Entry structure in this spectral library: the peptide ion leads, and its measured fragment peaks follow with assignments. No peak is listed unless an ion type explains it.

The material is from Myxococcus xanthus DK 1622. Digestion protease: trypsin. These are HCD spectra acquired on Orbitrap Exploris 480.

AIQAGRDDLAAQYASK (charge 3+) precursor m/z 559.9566
305.182 118 y(3)
313.191 94 b(3)
468.247 123 y(4)
579.276 43 y(5)-NH3
596.304 75 y(5)
647.824 177 y(12) 2+
667.340 171 y(6)
683.342 561 y(13) 2+
720.370 87 y(7)-H2O
738.372 285 y(7)
738.859 331 y(14)-NH3 2+
747.371 999 y(14) 2+
810.376 52 b(8)-NH3
827.399 145 b(8)
How sure: 0.99

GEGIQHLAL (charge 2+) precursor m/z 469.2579
302.646 101 b(6)-H2O 2+
322.187 168 int HLA
329.182 403 a(4)
357.176 116 b(4)
379.209 452 int IQH
394.705 148 b(8)-H2O 2+
436.231 527 int GIQH
450.246 125 int QHLA
453.284 402 y(4)
460.754 80 p-NH3 2+
492.292 102 int IQHL
564.320 380 y(5)-NH3
581.340 384 y(5)
604.281 137 b(6)-H2O
622.302 123 b(6)
694.426 89 y(6)
707.384 122 a(7)
735.380 243 b(7)
751.455 999 y(7)
778.422 89 a(8)
806.413 419 b(8)
How sure: 0.99

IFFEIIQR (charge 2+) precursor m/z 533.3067
261.161 222 b(2)
286.151 33 y(2)-NH3
303.178 64 y(2)
390.206 46 int FEI
416.260 139 y(3)
519.258 28 b(4)-H2O
529.349 299 y(4)
537.269 41 b(4)
658.391 341 y(5)
805.457 999 y(6)
How sure: 0.99